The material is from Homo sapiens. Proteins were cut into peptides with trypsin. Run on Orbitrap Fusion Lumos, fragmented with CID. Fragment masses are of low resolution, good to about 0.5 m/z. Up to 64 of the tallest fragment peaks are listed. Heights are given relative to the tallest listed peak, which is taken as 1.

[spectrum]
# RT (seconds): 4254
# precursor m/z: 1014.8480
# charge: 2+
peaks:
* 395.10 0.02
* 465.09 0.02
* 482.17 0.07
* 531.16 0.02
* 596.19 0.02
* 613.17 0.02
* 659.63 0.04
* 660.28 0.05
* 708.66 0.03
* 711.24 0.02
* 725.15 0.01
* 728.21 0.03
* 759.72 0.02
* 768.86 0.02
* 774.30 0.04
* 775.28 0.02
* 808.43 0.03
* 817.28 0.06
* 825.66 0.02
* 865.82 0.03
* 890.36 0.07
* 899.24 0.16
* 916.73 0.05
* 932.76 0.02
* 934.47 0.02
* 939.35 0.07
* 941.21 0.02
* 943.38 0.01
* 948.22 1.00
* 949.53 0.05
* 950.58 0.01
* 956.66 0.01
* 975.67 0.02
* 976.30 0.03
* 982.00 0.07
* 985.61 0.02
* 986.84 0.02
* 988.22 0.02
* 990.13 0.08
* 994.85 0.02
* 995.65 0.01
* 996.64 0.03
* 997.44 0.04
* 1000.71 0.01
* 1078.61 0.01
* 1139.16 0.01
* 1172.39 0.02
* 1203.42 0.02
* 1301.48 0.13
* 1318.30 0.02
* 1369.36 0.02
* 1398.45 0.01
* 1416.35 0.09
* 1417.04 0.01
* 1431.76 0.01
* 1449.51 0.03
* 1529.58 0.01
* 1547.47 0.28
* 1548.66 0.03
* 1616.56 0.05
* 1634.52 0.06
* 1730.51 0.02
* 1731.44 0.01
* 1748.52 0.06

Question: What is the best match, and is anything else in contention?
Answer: (+229.16)-DWEDDS(+79.97)DEDMSNFD
P(correct): 0.99

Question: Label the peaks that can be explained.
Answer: 395.10 y(3); 482.17 y(4); 613.17 y(5); 728.21 y(6); 660.28 b(3); 775.28 b(4); 890.36 b(5); 1172.39 b(7); 1301.48 b(8); 1416.35 b(9); 1547.47 b(10); 1634.52 b(11); 1748.52 b(12); 465.09 y(4)-NH3; 711.24 y(6)-NH3; 1203.42 b(8)-H3PO4; 1398.45 b(9)-H2O; 1449.51 b(10)-H3PO4; 1616.56 b(11)-H2O; 1730.51 b(12)-H2O; 1548.66 b(10) isotope

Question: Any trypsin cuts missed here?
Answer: There are none.